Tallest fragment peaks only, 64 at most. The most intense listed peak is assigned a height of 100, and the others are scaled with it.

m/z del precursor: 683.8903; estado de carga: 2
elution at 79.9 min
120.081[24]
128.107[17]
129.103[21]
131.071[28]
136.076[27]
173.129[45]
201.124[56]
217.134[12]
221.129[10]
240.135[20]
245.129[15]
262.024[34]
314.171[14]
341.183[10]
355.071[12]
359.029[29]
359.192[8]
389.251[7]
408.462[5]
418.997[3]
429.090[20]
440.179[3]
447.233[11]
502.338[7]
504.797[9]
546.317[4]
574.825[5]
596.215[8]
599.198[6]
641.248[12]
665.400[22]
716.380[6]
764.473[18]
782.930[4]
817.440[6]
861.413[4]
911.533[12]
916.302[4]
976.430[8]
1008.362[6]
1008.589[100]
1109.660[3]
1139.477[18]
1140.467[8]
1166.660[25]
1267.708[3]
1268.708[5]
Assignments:
120.081	imm. F
136.076	imm. Y
173.129	a2
201.124	b2
217.134	PF-CO internal
240.135	b3-H2O
245.129	PF internal
341.183	b4-H2O
359.192	b4
389.251	y3
502.338	y4
504.797	y8²⁺
546.317	y9-H2O²⁺
574.825	y10-H2O²⁺
665.400	y5
764.473	y6
911.533	y7
1008.589	y8
1166.660	y10
1267.708	y11
1268.708	y11+i
Rank 1: VTGTPFVYLLTR (confident, 99%)
Formula: C65H103N15O17; Theoretical neutral mass: 1365.7656 Da; Intensity explained: 59%; Cleavages seen: 8 of 11; Source protein: DNA polymerase (PF3D7_1017000, Q7KQL4); Protein positions: 532-543; Observed mass: 1365.766 Da; Residues the ladder does not order: G3-T4, L10-R12

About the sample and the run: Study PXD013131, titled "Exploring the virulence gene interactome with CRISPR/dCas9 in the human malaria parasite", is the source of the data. Origin (species): Plasmodium falciparum 3D7. Experimental condition: strain: 3D7. Enzyme used for proteolysis: trypsin. Instrument used: Q Exactive HF-X. Fragmentation used: HCD.